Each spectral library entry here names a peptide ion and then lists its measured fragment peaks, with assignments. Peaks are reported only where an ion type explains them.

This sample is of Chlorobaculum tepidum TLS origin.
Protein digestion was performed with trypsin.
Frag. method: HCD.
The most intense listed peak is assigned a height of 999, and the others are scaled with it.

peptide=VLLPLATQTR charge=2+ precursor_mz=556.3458
183.149	192	int LP-CO
185.128	20	int LA
185.165	471	a2
211.144	113	int LP
213.160	593	b2
276.166	21	y2
282.182	28	int PLA
393.727	274	y7²⁺
450.269	31	y8²⁺
505.273	99	y4
576.310	315	y5
689.394	200	y6
768.435	26	y7-H2O
769.423	48	y7-NH3
786.445	999	y7
899.529	126	y8
Probability: 99%